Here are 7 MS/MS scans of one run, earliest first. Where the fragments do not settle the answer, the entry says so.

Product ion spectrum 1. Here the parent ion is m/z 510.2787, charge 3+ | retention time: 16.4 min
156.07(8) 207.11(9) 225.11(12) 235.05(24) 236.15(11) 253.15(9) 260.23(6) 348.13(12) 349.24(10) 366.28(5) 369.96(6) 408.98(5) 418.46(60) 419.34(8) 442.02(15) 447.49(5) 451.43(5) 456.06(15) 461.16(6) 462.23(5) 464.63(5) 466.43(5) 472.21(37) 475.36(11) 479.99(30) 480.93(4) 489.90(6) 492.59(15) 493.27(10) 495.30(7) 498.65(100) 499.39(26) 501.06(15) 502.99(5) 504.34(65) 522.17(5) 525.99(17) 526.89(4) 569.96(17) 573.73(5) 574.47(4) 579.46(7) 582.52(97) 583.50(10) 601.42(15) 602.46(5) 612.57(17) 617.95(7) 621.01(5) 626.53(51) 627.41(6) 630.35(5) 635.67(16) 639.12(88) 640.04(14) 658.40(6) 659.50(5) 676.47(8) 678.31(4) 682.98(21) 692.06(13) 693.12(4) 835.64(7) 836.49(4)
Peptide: N[+0.9840]HLLTNPHNNIIK [0.95]
Modifications: deamidation on N1
Cleavages seen: 10 of 12
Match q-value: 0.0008
Protein's organism: Trypanosoma brucei
Identified fragments:
156.07(8)(none) 207.11(9)(none) 225.11(12)(a2) 235.05(24)(b2-18) 236.15(11)(none) 253.15(9)(b2) 260.23(6)(y2) 348.13(12)(none) 349.24(10)(none) 366.28(5)(b3) 369.96(6)(y6(2+)) 408.98(5)(none) 418.46(60)(y7(2+)) 419.34(8)(none) 442.02(15)(none) 447.49(5)(none) 451.43(5)(none) 456.06(15)(none) 461.16(6)(none) 462.23(5)(none) 464.63(5)(none) 466.43(5)(none) 472.21(37)(y12(3+)) 475.36(11)(y8(2+)) 479.99(30)(none) 480.93(4)(none) 489.90(6)(none) 492.59(15)(none) 493.27(10)(none) 495.30(7)(none) 498.65(100)(none) 499.39(26)(none) 501.06(15)(none) 502.99(5)(none) 504.34(65)(prec-18(3+)) 522.17(5)(none) 525.99(17)(y9(2+)) 526.89(4)(none) 569.96(17)(b10-18(2+)) 573.73(5)(none) 574.47(4)(none) 579.46(7)(none) 582.52(97)(y10(2+)) 583.50(10)(none) 601.42(15)(y5) 602.46(5)(y5+i) 612.57(17)(none) 617.95(7)(none) 621.01(5)(none) 626.53(51)(b11-18(2+)) 627.41(6)(none) 630.35(5)(none) 635.67(16)(b11(2+)) 639.12(88)(y11(2+)) 640.04(14)(none) 658.40(6)(none) 659.50(5)(none) 676.47(8)(none) 678.31(4)(none) 682.98(21)(b12-18(2+)) 692.06(13)(b12(2+)) 693.12(4)(none) 835.64(7)(y7) 836.49(4)(y7+i)

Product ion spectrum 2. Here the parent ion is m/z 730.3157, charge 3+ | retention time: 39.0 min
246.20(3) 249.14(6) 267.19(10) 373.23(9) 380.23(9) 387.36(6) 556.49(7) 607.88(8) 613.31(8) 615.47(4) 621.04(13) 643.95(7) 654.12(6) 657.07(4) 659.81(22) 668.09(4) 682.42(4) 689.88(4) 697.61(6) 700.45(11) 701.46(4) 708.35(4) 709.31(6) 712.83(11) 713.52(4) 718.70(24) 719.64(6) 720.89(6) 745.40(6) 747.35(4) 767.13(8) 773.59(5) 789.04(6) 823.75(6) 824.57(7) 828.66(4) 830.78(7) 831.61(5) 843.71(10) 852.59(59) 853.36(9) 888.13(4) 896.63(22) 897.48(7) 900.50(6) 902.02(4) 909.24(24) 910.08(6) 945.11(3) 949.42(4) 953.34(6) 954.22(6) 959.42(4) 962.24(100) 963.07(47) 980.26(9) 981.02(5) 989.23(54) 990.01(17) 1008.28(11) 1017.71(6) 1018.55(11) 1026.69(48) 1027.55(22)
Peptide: no peptide assigned

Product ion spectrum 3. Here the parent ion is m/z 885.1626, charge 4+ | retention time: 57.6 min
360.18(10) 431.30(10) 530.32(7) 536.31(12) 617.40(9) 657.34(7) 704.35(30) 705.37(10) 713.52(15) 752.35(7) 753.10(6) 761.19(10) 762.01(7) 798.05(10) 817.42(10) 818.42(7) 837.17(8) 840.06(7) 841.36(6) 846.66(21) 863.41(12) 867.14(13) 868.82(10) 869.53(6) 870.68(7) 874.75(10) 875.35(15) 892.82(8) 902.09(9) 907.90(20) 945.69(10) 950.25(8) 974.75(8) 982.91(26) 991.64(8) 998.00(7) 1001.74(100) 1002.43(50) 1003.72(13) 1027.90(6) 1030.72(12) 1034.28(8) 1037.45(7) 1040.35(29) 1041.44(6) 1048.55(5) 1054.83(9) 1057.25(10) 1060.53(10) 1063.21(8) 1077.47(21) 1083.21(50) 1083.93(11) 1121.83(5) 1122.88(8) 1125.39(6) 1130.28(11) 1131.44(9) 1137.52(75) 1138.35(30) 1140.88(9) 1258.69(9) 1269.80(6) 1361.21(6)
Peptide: KYEDGPPELLDRPEDGWDGSEEIALSSVAGAGR with a sodium ion in place of a proton (+21.982 Da); the site is not settled [0.90]
Protein's organism: Trypanosoma brucei
Identified fragments:
360.18(10)(y4) 431.30(10)(y5) 530.32(7)(y6) 536.31(12)(b4) 617.40(9)(y7) 657.34(7)(none) 704.35(30)(y8) 705.37(10)(y8+i) 713.52(15)(y15(2+)) 752.35(7)(none) 753.10(6)(none) 761.19(10)(y22(3+)) 762.01(7)(none) 798.05(10)(none) 817.42(10)(y9) 818.42(7)(none) 837.17(8)(y24(3+)) 840.06(7)(none) 841.36(6)(none) 846.66(21)(b22(3+)) 863.41(12)(none) 867.14(13)(none) 868.82(10)(none) 869.53(6)(none) 870.68(7)(none) 874.75(10)(none) 875.35(15)(none) 892.82(8)(y18(2+)) 902.09(9)(none) 907.90(20)(b24(3+)) 945.69(10)(b25(3+)) 950.25(8)(none) 974.75(8)(b26(3+)) 982.91(26)(none) 991.64(8)(none) 998.00(7)(none) 1001.74(100)(y11) 1002.43(50)(none) 1003.72(13)(b27(3+)) 1027.90(6)(none) 1030.72(12)(none) 1034.28(8)(none) 1037.45(7)(none) 1040.35(29)(none) 1041.44(6)(none) 1048.55(5)(none) 1054.83(9)(none) 1057.25(10)(b18(2+)) 1060.53(10)(b29(3+)) 1063.21(8)(y21(2+)) 1077.47(21)(none) 1083.21(50)(y31(3+)) 1083.93(11)(none) 1121.83(5)(none) 1122.88(8)(none) 1125.39(6)(none) 1130.28(11)(none) 1131.44(9)(none) 1137.52(75)(y32(3+)) 1138.35(30)(none) 1140.88(9)(y22(2+)) 1258.69(9)(none) 1269.80(6)(none) 1361.21(6)(b24(2+))

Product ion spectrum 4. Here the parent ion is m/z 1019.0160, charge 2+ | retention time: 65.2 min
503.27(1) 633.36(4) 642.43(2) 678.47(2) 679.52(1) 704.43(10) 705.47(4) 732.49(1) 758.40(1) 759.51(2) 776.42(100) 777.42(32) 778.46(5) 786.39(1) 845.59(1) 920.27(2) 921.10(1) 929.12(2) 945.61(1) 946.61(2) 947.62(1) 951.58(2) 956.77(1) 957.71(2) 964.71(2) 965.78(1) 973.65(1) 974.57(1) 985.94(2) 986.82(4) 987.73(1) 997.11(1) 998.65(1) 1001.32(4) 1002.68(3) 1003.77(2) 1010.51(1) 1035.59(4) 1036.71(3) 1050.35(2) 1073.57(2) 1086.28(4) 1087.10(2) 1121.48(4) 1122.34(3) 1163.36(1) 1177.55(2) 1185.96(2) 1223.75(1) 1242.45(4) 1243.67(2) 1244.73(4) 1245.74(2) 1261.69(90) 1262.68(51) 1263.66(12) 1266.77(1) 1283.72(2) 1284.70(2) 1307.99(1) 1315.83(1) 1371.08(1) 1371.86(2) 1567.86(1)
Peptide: no peptide assigned

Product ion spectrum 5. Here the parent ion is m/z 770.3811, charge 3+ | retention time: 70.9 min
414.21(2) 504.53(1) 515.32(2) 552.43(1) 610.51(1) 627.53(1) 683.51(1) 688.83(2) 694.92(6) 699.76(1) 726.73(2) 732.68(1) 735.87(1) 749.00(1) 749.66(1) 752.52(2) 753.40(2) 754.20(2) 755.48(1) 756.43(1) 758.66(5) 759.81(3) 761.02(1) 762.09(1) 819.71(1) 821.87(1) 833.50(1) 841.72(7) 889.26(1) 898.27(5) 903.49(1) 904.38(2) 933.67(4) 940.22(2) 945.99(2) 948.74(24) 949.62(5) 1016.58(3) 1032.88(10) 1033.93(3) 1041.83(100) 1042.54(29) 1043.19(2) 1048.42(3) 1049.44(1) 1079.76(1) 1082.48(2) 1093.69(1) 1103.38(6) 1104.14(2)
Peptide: not identified

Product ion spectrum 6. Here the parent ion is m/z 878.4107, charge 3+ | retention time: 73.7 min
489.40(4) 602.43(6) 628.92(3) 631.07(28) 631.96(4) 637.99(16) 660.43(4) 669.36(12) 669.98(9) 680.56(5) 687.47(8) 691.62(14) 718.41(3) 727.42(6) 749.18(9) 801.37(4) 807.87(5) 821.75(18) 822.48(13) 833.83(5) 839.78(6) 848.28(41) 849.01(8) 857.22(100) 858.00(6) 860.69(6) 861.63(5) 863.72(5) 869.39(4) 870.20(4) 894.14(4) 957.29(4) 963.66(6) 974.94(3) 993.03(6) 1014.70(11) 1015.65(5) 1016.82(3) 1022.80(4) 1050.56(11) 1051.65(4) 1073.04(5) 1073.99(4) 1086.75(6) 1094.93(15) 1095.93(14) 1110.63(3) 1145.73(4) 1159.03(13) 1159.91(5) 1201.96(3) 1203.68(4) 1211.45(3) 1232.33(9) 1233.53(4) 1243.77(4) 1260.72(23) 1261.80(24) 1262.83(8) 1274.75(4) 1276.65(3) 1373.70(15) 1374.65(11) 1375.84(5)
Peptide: VAFQC[+57.0215]DGTIMEVPISDVM[+15.9949]IWQR and a sodium ion in place of a proton (+21.982 Da), position not fixed by the fragments [0.90]
Protein's organism: Trypanosoma brucei
Identified fragments:
489.40(4)(y3) 602.43(6)(y4) 628.92(3)(none) 631.07(28)(y10(2+)) 631.96(4)(none) 637.99(16)(b11(2+)) 660.43(4)(none) 669.36(12)(none) 669.98(9)(none) 680.56(5)(y11(2+)) 687.47(8)(b12(2+)) 691.62(14)(none) 718.41(3)(none) 727.42(6)(none) 749.18(9)(y5) 801.37(4)(none) 807.87(5)(none) 821.75(18)(y13(2+)) 822.48(13)(none) 833.83(5)(none) 839.78(6)(none) 848.28(41)(y6) 849.01(8)(none) 857.22(100)(none) 858.00(6)(none) 860.69(6)(none) 861.63(5)(none) 863.72(5)(none) 869.39(4)(none) 870.20(4)(none) 894.14(4)(none) 957.29(4)(y16(2+)) 963.66(6)(y7) 974.94(3)(none) 993.03(6)(none) 1014.70(11)(y17(2+)) 1015.65(5)(none) 1016.82(3)(none) 1022.80(4)(none) 1050.56(11)(y8) 1051.65(4)(y8+i) 1073.04(5)(b19(2+)) 1073.99(4)(none) 1086.75(6)(none) 1094.93(15)(y18(2+)) 1095.93(14)(none) 1110.63(3)(none) 1145.73(4)(none) 1159.03(13)(none) 1159.91(5)(none) 1201.96(3)(none) 1203.68(4)(none) 1211.45(3)(none) 1232.33(9)(y20(2+)) 1233.53(4)(none) 1243.77(4)(none) 1260.72(23)(y10) 1261.80(24)(none) 1262.83(8)(none) 1274.75(4)(b11) 1276.65(3)(none) 1373.70(15)(b12) 1374.65(11)(b12+i) 1375.84(5)(none)

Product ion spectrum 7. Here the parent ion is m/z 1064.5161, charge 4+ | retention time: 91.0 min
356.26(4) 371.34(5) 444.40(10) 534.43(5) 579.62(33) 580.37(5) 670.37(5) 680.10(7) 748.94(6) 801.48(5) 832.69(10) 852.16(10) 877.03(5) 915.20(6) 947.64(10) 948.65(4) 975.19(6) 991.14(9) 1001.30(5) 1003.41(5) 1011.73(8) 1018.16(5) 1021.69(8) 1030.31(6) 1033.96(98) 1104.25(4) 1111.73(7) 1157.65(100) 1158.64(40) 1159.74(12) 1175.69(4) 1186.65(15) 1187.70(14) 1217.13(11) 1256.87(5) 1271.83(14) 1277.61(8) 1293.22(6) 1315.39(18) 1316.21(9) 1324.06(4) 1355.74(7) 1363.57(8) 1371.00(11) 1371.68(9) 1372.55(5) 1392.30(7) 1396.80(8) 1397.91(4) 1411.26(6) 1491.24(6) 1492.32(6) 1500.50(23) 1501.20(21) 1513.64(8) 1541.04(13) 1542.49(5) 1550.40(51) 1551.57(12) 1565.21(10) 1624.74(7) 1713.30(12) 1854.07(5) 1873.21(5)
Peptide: EANHLN[+0.9840]GTC[+57.0215]IC[+57.0215]FGQVADGLDVVQEIEQVPIDPSGFPSLK [0.65] / EAN[+0.9840]HLNGTC[+57.0215]IC[+57.0215]FGQVADGLDVVQEIEQVPIDPSGFPSLK [0.10] / something else [0.25]
Identified fragments (first sequence):
356.26(4)(none) 371.34(5)(none) 444.40(10)(y4) 534.43(5)(none) 579.62(33)(y11(2+)) 580.37(5)(none) 670.37(5)(none) 680.10(7)(none) 748.94(6)(none) 801.48(5)(none) 832.69(10)(y8) 852.16(10)(b15(2+)) 877.03(5)(none) 915.20(6)(none) 947.64(10)(y9) 948.65(4)(y9+i) 975.19(6)(none) 991.14(9)(none) 1001.30(5)(none) 1003.41(5)(none) 1011.73(8)(none) 1018.16(5)(none) 1021.69(8)(none) 1030.31(6)(b19(2+)) 1033.96(98)(none) 1104.25(4)(none) 1111.73(7)(b10) 1157.65(100)(y11) 1158.64(40)(y11+i) 1159.74(12)(none) 1175.69(4)(none) 1186.65(15)(b22(2+)) 1187.70(14)(none) 1217.13(11)(none) 1256.87(5)(y12) 1271.83(14)(b11) 1277.61(8)(y24(2+)) 1293.22(6)(none) 1315.39(18)(b24(2+)) 1316.21(9)(none) 1324.06(4)(none) 1355.74(7)(none) 1363.57(8)(b25-17(2+)) 1371.00(11)(none) 1371.68(9)(b25(2+)) 1372.55(5)(none) 1392.30(7)(none) 1396.80(8)(none) 1397.91(4)(none) 1411.26(6)(none) 1491.24(6)(none) 1492.32(6)(none) 1500.50(23)(b27(2+)) 1501.20(21)(none) 1513.64(8)(y14) 1541.04(13)(b28-18(2+)) 1542.49(5)(none) 1550.40(51)(none) 1551.57(12)(none) 1565.21(10)(none) 1624.74(7)(none) 1713.30(12)(none) 1854.07(5)(none) 1873.21(5)(none)

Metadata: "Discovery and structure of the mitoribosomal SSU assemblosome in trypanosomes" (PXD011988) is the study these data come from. The sample comes from Trypanosoma brucei brucei TREU927. Experimental condition: strain: TREU927; material: affinity-purified mitoribosomal small subunit assembly intermediate. Proteolysis was carried out with trypsin. Spectra from LTQ Orbitrap Elite. Fragments were measured at unit resolution, so match them within 0.5 m/z.